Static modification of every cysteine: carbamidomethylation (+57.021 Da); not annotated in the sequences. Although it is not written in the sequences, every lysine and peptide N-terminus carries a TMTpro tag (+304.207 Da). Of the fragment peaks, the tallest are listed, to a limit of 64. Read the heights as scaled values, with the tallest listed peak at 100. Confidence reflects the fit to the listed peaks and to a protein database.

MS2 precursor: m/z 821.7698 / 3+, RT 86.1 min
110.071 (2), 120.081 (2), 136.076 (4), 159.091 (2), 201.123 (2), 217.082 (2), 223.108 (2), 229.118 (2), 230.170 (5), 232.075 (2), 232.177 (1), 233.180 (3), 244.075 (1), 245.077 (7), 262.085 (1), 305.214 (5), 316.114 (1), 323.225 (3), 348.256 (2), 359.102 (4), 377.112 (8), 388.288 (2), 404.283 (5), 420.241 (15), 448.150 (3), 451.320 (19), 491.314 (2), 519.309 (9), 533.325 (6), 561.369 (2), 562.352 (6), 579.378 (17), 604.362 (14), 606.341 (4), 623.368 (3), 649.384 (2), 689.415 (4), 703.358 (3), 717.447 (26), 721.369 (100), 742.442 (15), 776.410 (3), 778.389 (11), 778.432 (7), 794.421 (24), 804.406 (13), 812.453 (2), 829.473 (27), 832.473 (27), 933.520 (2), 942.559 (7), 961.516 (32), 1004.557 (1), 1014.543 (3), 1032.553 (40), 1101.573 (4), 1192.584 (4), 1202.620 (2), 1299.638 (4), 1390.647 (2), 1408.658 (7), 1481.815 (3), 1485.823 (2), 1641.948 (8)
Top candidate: VEALDEACTDLLSYQK [99%]
Modified residues: only the fixed ones; Matched intensity: 56%; Cleavages seen: 14 of 15; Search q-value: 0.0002; Source protein: Phosphorylase b kinase regulatory subunit alpha, skeletal muscle isoform (Phka1, Q64649); Location: 839-854; Precursor neutral mass: 2462.288 Da; Order taken from the database: T9-D10
Identified fragments: y1 451.320; y2 579.378; y3 742.442; y4 829.473; y5 942.559; b1 404.283; b2 533.325; b3 604.362; b4 717.447; b5 832.473; b6 961.516; b7 1032.553; b8 1192.584; b10 1408.658; y2-H2O 561.369; y2-NH3 562.352; y4-NH3 812.453; b7-H2O 1014.543; b10-H2O 1390.647; a6 933.520; a7 1004.557; internal LS 201.123; internal TD 217.082; internal LD 229.118; internal AC 232.075; internal CT-H2O 244.075; internal DE 245.077; internal CT 262.085; internal DEA 316.114; internal CTD-H2O 359.102; internal CTD 377.112; internal ACTD 448.150; immonium Y 136.076; cleaved tag 305.214

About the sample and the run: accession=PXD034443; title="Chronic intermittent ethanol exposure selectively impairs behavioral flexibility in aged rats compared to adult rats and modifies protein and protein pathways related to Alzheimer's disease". The specimen is from Rattus norvegicus. The protease here was trypsin. Note that the instrument was Q Exactive HF.